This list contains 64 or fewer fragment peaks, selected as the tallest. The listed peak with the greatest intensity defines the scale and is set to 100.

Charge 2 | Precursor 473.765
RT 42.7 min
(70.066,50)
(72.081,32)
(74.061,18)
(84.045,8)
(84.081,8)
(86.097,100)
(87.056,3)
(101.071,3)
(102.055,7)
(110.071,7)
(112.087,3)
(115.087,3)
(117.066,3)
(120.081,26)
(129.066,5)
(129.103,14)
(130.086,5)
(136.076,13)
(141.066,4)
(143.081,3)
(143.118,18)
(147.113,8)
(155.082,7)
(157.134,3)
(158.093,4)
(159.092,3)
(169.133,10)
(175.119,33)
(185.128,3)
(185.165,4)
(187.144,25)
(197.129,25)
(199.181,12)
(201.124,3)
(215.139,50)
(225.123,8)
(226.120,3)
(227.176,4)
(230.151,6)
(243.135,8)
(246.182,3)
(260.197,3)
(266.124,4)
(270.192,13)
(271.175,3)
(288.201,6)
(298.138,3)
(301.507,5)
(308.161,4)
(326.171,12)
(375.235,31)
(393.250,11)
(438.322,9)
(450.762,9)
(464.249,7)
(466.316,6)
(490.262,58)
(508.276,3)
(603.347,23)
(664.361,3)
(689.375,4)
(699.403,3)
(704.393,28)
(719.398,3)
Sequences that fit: {"ELTLDSLR": "99%"}
Elemental formula: C40H71N11O15
Calculated monoisotopic mass: 945.5131 Da
Bonds covered: 6 of 7
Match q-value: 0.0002
Measured neutral mass: 945.515 Da
Order taken from the database: E1-L2
Peaks accounted for:
immonium T: 74.061
immonium E-18: 84.045
immonium L/I: 86.097
a1: 102.055
immonium R-17: 112.087
y1-17: 158.093
y1: 175.119
SL internal: 201.124
a2: 215.139
b2-18: 225.123
b2: 243.135
y2-18: 270.192
y2-17: 271.175
y2: 288.201
b3-18: 326.171
y3: 375.235
y4: 490.262
y5: 603.347
y6: 704.393

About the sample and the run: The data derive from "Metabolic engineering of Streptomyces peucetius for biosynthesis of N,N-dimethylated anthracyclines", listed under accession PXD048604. Biological source: Streptomyces peucetius subsp. caesius. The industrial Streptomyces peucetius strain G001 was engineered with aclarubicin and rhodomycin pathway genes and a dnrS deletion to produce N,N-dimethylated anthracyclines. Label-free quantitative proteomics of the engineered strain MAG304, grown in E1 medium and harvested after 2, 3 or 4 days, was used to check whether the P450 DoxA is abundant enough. Enzymatic digestion was performed using trypsin. Instrument and fragmentation method: Q Exactive HF, HCD.